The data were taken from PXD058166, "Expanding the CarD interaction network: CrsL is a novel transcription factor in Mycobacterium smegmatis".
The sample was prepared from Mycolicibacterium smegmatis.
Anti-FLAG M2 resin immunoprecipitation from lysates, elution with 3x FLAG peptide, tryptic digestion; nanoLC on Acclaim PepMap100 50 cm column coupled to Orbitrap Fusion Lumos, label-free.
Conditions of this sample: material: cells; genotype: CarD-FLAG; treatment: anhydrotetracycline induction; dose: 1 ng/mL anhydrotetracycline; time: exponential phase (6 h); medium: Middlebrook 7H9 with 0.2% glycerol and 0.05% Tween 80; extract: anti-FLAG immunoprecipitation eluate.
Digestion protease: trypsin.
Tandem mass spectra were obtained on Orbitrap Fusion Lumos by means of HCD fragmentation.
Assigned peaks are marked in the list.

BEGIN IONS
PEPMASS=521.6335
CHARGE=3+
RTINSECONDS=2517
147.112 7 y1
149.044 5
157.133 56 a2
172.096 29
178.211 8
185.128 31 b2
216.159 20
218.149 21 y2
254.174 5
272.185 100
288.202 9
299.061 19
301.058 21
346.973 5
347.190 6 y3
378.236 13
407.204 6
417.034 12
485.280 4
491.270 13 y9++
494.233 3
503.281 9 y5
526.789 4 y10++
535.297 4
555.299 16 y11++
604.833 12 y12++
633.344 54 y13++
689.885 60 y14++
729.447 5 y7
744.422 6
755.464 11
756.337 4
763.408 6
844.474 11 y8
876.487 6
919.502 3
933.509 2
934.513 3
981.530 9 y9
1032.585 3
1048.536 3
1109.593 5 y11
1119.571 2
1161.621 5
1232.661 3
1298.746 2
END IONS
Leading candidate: ALLGVGAHDIIGVEAK
Chance of being right: 99%
Elemental formula: C70H119N19O21 | Error: -2.6 ppm | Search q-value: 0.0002 | Protein's organism: Mycolicibacterium smegmatis | Precursor neutral mass: 1561.879 Da | Order not fixed by the main ion series: A1-L2, G12-V13